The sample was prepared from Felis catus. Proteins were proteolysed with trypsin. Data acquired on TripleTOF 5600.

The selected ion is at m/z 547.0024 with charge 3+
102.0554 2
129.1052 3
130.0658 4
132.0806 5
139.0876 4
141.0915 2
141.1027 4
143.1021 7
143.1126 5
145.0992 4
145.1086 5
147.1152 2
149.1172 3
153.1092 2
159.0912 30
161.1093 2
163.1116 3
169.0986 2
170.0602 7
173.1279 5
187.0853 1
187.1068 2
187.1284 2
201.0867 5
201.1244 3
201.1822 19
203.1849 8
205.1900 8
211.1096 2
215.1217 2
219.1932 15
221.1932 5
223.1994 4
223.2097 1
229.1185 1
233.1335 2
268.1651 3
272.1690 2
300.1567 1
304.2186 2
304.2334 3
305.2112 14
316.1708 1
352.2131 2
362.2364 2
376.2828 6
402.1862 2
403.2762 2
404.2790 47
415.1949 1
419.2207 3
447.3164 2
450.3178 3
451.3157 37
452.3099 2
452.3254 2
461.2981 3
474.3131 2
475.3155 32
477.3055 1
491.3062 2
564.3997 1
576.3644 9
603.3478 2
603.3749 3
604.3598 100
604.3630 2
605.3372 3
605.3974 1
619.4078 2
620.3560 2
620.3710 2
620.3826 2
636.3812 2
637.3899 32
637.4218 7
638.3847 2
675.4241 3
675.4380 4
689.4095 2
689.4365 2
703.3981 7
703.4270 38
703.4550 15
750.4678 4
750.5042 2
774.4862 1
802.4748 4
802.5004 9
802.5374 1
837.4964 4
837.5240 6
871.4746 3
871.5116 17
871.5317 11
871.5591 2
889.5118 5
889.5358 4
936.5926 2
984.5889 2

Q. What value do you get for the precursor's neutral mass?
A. 1637.985 Da, where the mass equals 3 times (m/z − 1.00728).

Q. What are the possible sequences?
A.
#1 (itraq8)-VAEVVSLWK(itraq8): confident

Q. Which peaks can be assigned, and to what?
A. 604.3598 (b3), 404.2790 (b1), 703.4270 (b4), 451.3157 (y1), 475.3155 (b2), 637.3899 (y2), 159.0912 (Imm-W), 871.5116 (b6-H2O), 305.2112 (cleaved tag), 576.3644 (a3), 802.5004 (b5), 376.2828 (a1), 837.5240 (y4), 173.1279 (internal-SL-CO), 201.0867 (internal-AE), 889.5358 (b6), 750.4678 (y3), 201.1244 (internal-SL), 984.5889 (b7-H2O), 169.0986 (internal-VS-H2O), 447.3164 (a2), 620.3710 (y2-NH3), 187.1068 (internal-VS), 936.5926 (y5), 102.0554 (Imm-E), 229.1185 (internal-EV), 300.1567 (internal-AEV)

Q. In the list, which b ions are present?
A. b1, b2, b3, b4, b5 and b6.

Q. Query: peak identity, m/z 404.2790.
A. m/z: 404.2790 | Ion: b1 | Description: the first residue (V), charge 1+

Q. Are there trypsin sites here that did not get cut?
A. None present.